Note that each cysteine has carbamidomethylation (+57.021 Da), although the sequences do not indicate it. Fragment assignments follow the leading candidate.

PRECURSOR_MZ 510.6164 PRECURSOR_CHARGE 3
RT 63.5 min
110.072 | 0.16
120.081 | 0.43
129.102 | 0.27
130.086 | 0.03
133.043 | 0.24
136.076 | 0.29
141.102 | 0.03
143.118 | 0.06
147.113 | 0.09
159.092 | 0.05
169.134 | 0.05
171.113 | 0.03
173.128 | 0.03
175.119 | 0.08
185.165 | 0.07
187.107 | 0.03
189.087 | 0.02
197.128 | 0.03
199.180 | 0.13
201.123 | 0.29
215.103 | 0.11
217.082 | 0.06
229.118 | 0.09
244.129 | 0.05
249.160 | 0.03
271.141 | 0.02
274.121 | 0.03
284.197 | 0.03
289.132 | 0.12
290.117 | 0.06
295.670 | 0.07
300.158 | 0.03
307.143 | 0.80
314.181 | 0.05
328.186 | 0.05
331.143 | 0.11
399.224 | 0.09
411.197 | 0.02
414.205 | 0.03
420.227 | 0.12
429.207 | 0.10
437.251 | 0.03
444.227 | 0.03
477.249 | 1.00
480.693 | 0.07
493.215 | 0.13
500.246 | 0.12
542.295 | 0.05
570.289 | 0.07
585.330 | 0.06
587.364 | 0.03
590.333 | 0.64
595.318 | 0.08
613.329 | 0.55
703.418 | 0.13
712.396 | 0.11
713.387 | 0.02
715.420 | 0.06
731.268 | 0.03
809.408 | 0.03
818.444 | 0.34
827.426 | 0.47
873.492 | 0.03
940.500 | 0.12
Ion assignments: 147.113: y1, 307.143: y2, 420.227: y3, 477.249: y4, 590.333: y5, 295.670: y5^2, 703.418: y6, 818.444: y7, 314.181: b2, 429.207: b3, 500.246: b4, 613.329: b5, 712.396: b6, 827.426: b7, 940.500: b8, 129.102: y1-H2O, 130.086: y1-NH3, 289.132: y2-H2O, 290.117: y2-NH3, 411.197: b3-H2O, 595.318: b5-H2O, 809.408: b7-H2O, 143.118: internal IG-CO, 171.113: internal IG, 187.107: internal VD-CO, 201.123: internal DI-CO, 215.103: internal VD, 229.118: internal DI, 274.121: internal IC, 284.197: internal ALV, 328.186: internal LVD, 331.143: internal GIC, 399.224: internal DALV, 444.227: internal IGIC, 542.295: internal K(gg)DAL, 133.043: Imm-C(cam)
Proposed peptides: {"AK(gg)DALVDIIGICK": "99%"}
Modifications: a diglycine remnant of ubiquitin on K2 | Mass error: -0.6 ppm | Explained intensity: 76% | Cleavages seen: 11 of 12 | Protein: Replication protein A 70 kDa DNA-binding subunit (Rpa1, Q8VEE4) | Species: Mus musculus | Residues the ladder does not order: A1-K2

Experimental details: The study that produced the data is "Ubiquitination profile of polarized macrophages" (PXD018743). Material from Mus musculus was analysed. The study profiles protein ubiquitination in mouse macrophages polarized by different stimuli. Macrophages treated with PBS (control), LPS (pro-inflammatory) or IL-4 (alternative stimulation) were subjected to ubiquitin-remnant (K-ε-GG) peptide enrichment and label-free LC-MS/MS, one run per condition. Urea lysis, DTT reduction, iodoacetamide alkylation, trypsin digestion, C18 desalting, K-ε-GG antibody enrichment (PTMScan); nanoLC on 30 cm C18 column, Q Exactive Plus data-dependent top 10, positive mode. Sample conditions: material: macrophages; treatment: interleukin-4; extract: K-ε-GG ubiquitin remnant peptide enrichment. Digestion was done with trypsin. The fragmentation method was HCD.